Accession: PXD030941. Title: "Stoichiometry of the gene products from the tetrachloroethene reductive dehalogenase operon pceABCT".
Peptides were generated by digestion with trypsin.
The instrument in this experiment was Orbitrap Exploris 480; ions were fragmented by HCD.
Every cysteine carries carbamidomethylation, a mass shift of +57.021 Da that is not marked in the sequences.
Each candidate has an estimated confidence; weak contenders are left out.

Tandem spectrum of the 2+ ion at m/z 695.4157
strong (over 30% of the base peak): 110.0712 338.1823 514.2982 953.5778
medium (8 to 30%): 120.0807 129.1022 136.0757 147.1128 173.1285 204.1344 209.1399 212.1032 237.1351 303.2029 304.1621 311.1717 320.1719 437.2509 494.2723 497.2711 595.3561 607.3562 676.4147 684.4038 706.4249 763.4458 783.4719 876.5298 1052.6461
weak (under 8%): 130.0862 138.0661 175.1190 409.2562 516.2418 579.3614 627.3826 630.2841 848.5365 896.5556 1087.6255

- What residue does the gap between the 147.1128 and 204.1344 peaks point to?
  The observed gap, 57.0216, agrees with the residue mass of glycine (G), 57.0215.

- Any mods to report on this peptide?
  No modification to report.

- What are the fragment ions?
  338.1823 = b3+, 514.2982 = y5+, 110.0712 = Imm-H, 953.5778 = y10+, 1052.6461 = y11+, 320.1719 = b3-H2O+, 876.5298 = b9+, 204.1344 = y2+, 684.4038 = y7+, 437.2509 = b4+, 595.3561 = y12++, 494.2723 = b5+, 783.4719 = y8+, 237.1351 = internal-HV, 212.1032 = internal-PN, 607.3562 = b6+, 209.1399 = internal-HV-CO, 763.4458 = b8+, 129.1022 = y1-H2O+, 311.1717 = internal-PNV, 303.2029 = y3+, 706.4249 = b7+, 147.1128 = y1+, 497.2711 = y5-NH3+, 173.1285 = a2+, 409.2562 = a4+, 579.3614 = a6+, 1087.6255 = b11+, 896.5556 = y9+, 627.3826 = y6+, 848.5365 = a9+, 130.0862 = y1-NH3+

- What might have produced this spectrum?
  SLHVGIVGLPNVGK
How sure: secure

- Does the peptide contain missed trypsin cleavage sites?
  Zero.